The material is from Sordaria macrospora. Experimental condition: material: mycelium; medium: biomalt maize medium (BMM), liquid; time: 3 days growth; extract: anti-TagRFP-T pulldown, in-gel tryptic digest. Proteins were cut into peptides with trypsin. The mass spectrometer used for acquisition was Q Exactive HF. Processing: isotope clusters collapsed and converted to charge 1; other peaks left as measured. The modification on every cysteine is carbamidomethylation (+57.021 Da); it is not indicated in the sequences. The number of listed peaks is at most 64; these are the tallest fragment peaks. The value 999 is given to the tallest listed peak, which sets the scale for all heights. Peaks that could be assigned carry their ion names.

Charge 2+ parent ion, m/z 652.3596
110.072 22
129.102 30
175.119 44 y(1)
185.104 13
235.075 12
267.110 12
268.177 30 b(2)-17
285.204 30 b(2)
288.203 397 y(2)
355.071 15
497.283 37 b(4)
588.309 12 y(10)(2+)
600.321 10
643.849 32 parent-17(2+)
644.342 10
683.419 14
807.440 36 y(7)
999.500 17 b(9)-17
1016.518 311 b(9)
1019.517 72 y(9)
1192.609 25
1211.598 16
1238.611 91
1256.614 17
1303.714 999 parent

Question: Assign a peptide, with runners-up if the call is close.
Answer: KRPDFIGSDIR
Conf.: very strong

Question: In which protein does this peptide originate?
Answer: mitochondrial processing peptidase (SMACR_05811, A0A8S8ZMY7), residues 196 to 206.